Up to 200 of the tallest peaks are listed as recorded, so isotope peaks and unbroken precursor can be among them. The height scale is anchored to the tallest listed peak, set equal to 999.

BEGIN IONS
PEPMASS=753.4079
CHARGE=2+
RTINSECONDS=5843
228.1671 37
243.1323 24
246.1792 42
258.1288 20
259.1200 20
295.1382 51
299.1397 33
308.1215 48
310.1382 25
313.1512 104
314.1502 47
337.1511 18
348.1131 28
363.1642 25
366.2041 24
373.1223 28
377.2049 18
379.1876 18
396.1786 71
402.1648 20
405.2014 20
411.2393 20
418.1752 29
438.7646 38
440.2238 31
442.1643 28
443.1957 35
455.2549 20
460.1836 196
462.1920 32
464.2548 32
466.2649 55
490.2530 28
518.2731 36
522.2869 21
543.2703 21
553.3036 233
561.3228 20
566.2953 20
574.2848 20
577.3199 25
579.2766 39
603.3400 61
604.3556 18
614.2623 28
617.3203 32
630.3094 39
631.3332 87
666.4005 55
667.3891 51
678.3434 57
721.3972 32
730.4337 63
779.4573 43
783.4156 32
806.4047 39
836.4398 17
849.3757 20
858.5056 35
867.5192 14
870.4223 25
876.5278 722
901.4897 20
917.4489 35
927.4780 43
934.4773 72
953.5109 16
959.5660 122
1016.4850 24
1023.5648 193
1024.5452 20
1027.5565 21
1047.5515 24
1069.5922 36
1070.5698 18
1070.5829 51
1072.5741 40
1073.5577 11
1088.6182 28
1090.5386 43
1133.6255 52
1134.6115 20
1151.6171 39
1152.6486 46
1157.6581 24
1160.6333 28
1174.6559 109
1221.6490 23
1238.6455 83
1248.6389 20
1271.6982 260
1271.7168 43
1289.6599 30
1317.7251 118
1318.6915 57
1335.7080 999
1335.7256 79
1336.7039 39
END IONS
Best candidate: GLPSQM[Oxidation]PLISGYVK [firm]
Chemical formula: C68H112N16O20S
Monoisotopic mass: 1504.7960 Da
Share of listed intensity explained: 54%
Bond coverage: 9 of 13
From protein: Vitellogenin-A1 (LOC108714181, A0A1L8GLM1)
Position in protein: 721-734
Protein's organism: Xenopus laevis
Neutral mass: 1504.801 Da
Assigned peaks: 246.1792 -> y2; 313.1512 -> int PSQ; 438.7646 -> y8^2+; 466.2649 -> y4; 553.3036 -> y5; 566.2953 -> b6-64; 779.4573 -> y7; 858.5056 -> y8-18; 876.5278 -> y8; 953.5109 -> b9; 959.5660 -> y9-64; 1023.5648 -> y9; 1133.6255 -> y10-18; 1134.6115 -> y10-17; 1151.6171 -> y10; 1174.6559 -> y11-64; 1238.6455 -> y11; 1271.6982 -> y12-64; 1318.6915 -> y12-17; 1335.7080 -> y12; 1336.7039 -> y12 iso1

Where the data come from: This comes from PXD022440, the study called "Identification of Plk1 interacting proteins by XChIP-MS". The sample derives from Xenopus laevis. Enzymatic digestion was performed using trypsin. Instrument for these spectra: TripleTOF 4600.